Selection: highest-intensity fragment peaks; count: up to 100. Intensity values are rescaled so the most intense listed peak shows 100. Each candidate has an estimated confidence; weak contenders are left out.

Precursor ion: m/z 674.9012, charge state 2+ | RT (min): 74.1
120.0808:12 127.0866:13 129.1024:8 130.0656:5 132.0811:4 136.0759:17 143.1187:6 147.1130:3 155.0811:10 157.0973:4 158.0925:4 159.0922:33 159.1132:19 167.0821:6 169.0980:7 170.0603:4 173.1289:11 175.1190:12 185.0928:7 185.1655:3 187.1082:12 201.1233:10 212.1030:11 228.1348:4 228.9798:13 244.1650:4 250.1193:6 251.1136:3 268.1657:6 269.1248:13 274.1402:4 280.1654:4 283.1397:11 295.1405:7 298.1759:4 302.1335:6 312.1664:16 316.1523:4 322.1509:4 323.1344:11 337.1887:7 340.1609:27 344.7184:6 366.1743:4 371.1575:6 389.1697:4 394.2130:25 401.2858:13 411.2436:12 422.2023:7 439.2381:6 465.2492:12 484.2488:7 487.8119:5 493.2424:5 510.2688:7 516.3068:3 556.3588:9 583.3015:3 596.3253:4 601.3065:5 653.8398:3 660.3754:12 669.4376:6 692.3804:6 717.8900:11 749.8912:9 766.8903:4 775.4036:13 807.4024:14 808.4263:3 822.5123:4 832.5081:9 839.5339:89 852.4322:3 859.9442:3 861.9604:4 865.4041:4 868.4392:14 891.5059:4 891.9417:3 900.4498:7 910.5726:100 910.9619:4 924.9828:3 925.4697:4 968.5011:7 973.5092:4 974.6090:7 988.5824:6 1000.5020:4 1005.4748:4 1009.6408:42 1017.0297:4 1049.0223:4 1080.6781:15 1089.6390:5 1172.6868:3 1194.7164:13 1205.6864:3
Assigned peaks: a2 at 127.09; b2 at 155.08; y1-NH3 at 158.09; internal AP at 169.10; y1 at 175.12; internal PN at 212.10; b3-H2O at 251.11; internal VAP at 268.17; b3 at 269.12; internal PNA at 283.14; a4 at 312.17; b4-H2O at 322.15; b4-NH3 at 323.13; b4 at 340.16; y3 at 401.29; b5-NH3 at 422.20; b6-NH3 at 493.24; b6 at 510.27; y4 at 516.31; y7-NH3 at 822.51; y7 at 839.53; y8 at 910.57; y9 at 1009.64; y10 at 1080.68; y11 at 1194.72
Putative peptide: GPNAVAPLLDLIR [very strong]
Modifications: none
Calculated monoisotopic mass: 1347.7874 Da
Precursor mass error: +0.3 ppm
Explained intensity: 46%
Cleavages seen: 8 of 12
Neutral mass: 1347.788 Da
Termini: one end was not made by the enzyme

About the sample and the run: The sample: organism: Metallosphaera javensis; material: whole cells; treatment: none (host monoculture). The proteins had been digested by trypsin. Which instrument and fragmentation? Orbitrap Exploris 480 and HCD.